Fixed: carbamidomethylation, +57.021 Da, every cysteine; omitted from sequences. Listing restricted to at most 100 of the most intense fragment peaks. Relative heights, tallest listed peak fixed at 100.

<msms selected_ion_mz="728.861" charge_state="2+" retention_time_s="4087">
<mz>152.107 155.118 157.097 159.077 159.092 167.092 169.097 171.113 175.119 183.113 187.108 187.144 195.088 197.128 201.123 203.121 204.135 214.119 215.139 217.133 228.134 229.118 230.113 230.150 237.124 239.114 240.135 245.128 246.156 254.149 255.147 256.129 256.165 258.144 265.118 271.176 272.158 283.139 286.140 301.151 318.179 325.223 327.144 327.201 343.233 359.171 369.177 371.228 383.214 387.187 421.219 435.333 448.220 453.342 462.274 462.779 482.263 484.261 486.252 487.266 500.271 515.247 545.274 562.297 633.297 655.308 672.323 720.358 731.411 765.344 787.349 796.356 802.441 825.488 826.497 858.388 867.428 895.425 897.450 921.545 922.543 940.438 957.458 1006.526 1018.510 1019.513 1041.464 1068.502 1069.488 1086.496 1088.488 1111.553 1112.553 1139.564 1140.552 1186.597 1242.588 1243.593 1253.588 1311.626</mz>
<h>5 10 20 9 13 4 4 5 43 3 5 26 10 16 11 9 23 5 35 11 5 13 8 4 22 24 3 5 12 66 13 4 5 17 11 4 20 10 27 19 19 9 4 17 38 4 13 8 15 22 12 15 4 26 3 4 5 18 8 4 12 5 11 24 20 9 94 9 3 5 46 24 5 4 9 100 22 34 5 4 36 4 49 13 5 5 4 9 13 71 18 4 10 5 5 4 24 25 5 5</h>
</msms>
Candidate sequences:
1. LTGVEVADGMTHAR (near certain, 99%)
Modifications: none
Protein match: UDP-N-acetylmuramoyl-tripeptide--D-alanyl-D-alanine ligase (murF, Q5LU75)
Protein positions: 249-262
Stretches of unproven order: L1-T2, G9-M10
Fragment assignments: [(858.388, "y8"), (672.323, "y6"), (1086.496, "y10"), (254.149, "b3-H2O"), (957.458, "y9"), (787.349, "y7"), (175.119, "y1"), (343.233, "a4"), (215.139, "b2"), (286.140, "GVE internal"), (187.144, "a2"), (1243.593, "y12 isotope"), (239.114, "TH internal"), (1242.588, "y12"), (387.187, "TGVE internal"), (157.097, "GV internal"), (272.158, "b3"), (484.261, "y4"), (258.144, "TGV internal"), (197.128, "b2-H2O"), (383.214, "y3"), (229.118, "VE internal"), (246.156, "y2"), (500.271, "b5"), (201.123, "VE-CO internal"), (159.077, "TG internal"), (371.228, "b4"), (171.113, "VA internal"), (482.263, "b5-H2O"), (940.438, "y9-NH3"), (240.135, "TGV-H2O internal")]
Probable second peptide in the scan: AALALSEGEKEALR/2 at m/z 729.40, with b3 256.165, b4 327.201, y7 802.441, y9 1018.510

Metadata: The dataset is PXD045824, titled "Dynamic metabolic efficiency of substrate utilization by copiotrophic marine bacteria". The study's record names Alteromonas macleodii and Ruegeria pomeroyi DSS-3. Sample conditions: strain: DSS-3; material: cells; medium: acetate. Protease used: trypsin. Tandem mass spectra were obtained on Orbitrap Fusion.